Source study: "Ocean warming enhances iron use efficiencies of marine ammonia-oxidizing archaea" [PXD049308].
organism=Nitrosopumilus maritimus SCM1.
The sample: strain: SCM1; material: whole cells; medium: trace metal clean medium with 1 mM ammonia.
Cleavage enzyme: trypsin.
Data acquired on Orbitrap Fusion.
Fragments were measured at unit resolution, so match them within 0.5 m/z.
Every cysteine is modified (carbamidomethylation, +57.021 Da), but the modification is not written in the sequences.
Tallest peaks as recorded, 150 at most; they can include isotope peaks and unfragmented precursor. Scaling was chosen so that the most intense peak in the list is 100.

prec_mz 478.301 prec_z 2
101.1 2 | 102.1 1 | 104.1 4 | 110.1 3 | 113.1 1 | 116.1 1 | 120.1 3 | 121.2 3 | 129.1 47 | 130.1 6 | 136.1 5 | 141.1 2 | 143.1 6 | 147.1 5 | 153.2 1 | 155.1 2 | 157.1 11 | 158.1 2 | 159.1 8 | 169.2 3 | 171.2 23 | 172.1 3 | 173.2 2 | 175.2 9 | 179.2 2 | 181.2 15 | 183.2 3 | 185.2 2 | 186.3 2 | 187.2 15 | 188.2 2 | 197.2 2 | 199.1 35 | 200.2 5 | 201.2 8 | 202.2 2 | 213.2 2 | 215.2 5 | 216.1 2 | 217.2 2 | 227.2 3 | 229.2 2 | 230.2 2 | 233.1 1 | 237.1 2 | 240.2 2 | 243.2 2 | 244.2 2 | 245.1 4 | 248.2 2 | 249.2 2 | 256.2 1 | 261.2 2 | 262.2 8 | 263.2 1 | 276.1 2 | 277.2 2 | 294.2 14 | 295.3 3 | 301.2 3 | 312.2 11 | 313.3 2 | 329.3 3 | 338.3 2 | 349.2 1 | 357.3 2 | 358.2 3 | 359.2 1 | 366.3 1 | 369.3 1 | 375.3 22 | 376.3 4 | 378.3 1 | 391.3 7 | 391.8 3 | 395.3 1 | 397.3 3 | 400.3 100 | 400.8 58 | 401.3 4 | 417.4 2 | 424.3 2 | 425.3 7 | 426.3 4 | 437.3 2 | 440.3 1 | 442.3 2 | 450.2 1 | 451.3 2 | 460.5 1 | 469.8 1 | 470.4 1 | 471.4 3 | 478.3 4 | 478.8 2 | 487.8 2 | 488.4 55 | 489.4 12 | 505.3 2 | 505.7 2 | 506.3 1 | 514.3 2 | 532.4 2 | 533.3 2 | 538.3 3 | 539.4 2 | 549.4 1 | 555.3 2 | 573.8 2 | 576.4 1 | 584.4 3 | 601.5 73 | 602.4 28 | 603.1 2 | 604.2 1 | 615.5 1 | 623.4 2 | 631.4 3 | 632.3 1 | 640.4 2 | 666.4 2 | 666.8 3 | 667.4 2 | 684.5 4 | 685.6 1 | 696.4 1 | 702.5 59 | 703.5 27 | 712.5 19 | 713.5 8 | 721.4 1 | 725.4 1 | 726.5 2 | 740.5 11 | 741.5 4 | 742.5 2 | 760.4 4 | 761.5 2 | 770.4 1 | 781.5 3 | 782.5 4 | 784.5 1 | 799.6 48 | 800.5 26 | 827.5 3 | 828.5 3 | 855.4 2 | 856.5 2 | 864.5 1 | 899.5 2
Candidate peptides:
1. GVPTIIISR (prob. 0.99)
Elemental formula: C43H78N12O12
Protein: Ribulose-phosphate 3-epimerase (Nmar_0299, A9A411)
Protein positions: 246-254
Order not shown by the fragments: G1-V2
Annotated peaks: a2+ (129.1), b2+ (157.1), y1+ (175.2), y2+ (262.2), y3-NH3+ (358.2), y3+ (375.3), y3+ isotope (376.3), y7++ (400.3), y4-NH3+ (471.4), y4+ (488.4), y4+ isotope (489.4), y5-NH3+ (584.4), y5+ (601.5), y5+ isotope (602.4), y6-H2O+ (684.5), y6-H2O+ isotope (685.6), y6+ (702.5), y6+ isotope (703.5), y7-NH3+ (782.5), y7+ (799.6), y7+ isotope (800.5)